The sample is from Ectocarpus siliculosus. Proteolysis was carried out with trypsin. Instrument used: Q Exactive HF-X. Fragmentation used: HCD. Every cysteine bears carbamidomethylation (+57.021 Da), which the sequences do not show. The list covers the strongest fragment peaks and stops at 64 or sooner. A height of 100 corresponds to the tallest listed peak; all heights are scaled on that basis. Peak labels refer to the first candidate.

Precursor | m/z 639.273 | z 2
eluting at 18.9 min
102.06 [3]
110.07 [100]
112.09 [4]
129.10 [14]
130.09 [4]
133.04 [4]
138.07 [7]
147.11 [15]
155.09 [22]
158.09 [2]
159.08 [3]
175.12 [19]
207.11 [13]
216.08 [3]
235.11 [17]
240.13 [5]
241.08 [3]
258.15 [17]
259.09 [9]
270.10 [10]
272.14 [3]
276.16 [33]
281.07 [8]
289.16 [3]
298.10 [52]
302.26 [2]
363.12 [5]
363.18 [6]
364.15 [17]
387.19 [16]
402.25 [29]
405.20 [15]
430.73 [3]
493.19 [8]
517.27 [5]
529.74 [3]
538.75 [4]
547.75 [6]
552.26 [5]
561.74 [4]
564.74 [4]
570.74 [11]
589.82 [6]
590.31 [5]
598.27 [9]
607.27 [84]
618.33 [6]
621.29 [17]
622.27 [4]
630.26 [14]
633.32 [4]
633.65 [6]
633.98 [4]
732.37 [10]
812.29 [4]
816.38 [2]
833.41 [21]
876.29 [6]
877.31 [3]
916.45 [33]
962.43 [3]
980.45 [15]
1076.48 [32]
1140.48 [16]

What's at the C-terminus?
Arginine [R].

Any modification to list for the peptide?
Yes, the following: oxidation on M3.

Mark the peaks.
H immonium at 110.07; R-17 immonium at 112.09; C(cam) immonium at 133.04; y(1)-17 at 158.09; y(1) at 175.12; a(2) at 270.10; y(2)-17 at 272.14; y(2) at 289.16; b(2) at 298.10; y(3) at 402.25; y(4) at 517.27; y(9)-64(2+) at 538.75; y(9)-18(2+) at 561.74; y(9)(2+) at 570.74; parent-64(2+) at 607.27; y(5) at 618.33; parent-18(2+) at 630.26; y(6) at 732.37; y(7)-17 at 816.38; y(7) at 833.41; b(7) at 876.29; y(8)-64 at 916.45; y(8)-18 at 962.43; y(8) at 980.45; y(9)-64 at 1076.48; y(9) at 1140.48

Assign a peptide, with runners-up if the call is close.
1. HCM(ox)TNTDLNR (very high, 99%)

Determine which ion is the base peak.
The peak at m/z 110.07 is assigned to H immonium, which represents the immonium ion of histidine.

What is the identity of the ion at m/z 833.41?
What appears at m/z 833.41 is y(7), namely the last 7 residues (TNTDLNR), charge 1+.

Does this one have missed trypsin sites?
The peptide contains none.

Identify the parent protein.
Large ribosomal subunit protein uL4 C-terminal domain-containing protein (Esi_0454_0002, D7G1N6), residues 280 to 289.